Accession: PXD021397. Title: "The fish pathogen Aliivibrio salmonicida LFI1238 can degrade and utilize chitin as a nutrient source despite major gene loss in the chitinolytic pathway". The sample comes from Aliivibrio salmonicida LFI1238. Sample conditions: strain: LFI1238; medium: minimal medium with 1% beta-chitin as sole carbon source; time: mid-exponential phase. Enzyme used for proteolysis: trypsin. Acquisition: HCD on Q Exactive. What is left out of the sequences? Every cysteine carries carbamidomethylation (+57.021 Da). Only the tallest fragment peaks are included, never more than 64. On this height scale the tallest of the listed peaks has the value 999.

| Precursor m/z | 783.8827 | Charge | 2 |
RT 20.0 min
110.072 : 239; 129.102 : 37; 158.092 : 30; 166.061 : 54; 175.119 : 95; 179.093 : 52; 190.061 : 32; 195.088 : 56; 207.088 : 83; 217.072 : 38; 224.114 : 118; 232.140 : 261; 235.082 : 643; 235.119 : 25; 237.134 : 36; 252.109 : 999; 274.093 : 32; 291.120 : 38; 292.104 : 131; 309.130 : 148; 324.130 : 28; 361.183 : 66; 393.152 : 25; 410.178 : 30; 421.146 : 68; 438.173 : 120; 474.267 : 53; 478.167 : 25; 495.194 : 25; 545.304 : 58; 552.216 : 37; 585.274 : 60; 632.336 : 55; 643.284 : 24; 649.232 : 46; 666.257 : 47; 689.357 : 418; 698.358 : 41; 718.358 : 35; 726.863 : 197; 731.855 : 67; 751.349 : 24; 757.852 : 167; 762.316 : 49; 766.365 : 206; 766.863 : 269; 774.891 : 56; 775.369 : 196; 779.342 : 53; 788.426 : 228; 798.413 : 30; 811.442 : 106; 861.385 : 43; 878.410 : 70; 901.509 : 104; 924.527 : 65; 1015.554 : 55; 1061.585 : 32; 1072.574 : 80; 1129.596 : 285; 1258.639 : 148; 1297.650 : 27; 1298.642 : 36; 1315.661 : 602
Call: NHGEGGNLVGSALEGR
Match confidence: confident, 99%
Monoisotopic mass: 1565.7546 Da; Precursor mass error: -2.4 ppm; Intensity explained: 79%; Bonds covered: 15 of 15; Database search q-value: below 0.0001; Protein: Orotate phosphoribosyltransferase (pyrE, B6EPQ7); Protein positions: 104-119; Organism: Aliivibrio salmonicida; Stretches of unproven order: none
Ion assignments:
110.072 : 239 [H immonium]; 129.102 : 37 [n/a]; 158.092 : 30 [y1-NH3]; 166.061 : 54 [n/a]; 175.119 : 95 [y1]; 179.093 : 52 [n/a]; 190.061 : 32 [n/a]; 195.088 : 56 [int(HG)]; 207.088 : 83 [n/a]; 217.072 : 38 [n/a]; 224.114 : 118 [a2]; 232.140 : 261 [y2]; 235.082 : 643 [b2-NH3]; 235.119 : 25 [n/a]; 237.134 : 36 [n/a]; 252.109 : 999 [b2]; 274.093 : 32 [n/a]; 291.120 : 38 [b3-H2O]; 292.104 : 131 [b3-NH3]; 309.130 : 148 [b3]; 324.130 : 28 [int(HGE)]; 361.183 : 66 [y3]; 393.152 : 25 [n/a]; 410.178 : 30 [a4]; 421.146 : 68 [b4-NH3]; 438.173 : 120 [b4]; 474.267 : 53 [y4]; 478.167 : 25 [b5-NH3]; 495.194 : 25 [b5]; 545.304 : 58 [y5]; 552.216 : 37 [b6]; 585.274 : 60 [n/a]; 632.336 : 55 [y6]; 643.284 : 24 [n/a]; 649.232 : 46 [b7-NH3]; 666.257 : 47 [b7]; 689.357 : 418 [y7]; 698.358 : 41 [n/a]; 718.358 : 35 [n/a]; 726.863 : 197 [y15^2+]; 731.855 : 67 [n/a]; 751.349 : 24 [a8]; 757.852 : 167 [n/a]; 762.316 : 49 [b8-NH3]; 766.365 : 206 [n/a]; 766.863 : 269 [n/a]; 774.891 : 56 [n/a]; 775.369 : 196 [precursor-NH3^2+]; 779.342 : 53 [b8]; 788.426 : 228 [y8]; 798.413 : 30 [n/a]; 811.442 : 106 [n/a]; 861.385 : 43 [b9-NH3]; 878.410 : 70 [b9]; 901.509 : 104 [y9]; 924.527 : 65 [n/a]; 1015.554 : 55 [y10]; 1061.585 : 32 [n/a]; 1072.574 : 80 [y11]; 1129.596 : 285 [y12]; 1258.639 : 148 [y13]; 1297.650 : 27 [y14-H2O]; 1298.642 : 36 [y14-NH3]; 1315.661 : 602 [y14]
Probable co-eluting peptide: EFGATHIIIGHSER, charge 2, m/z 783.90; its peaks: y5 585.274, b6 643.284, y6 698.358, y7 811.442, y8 924.527, y9 1061.585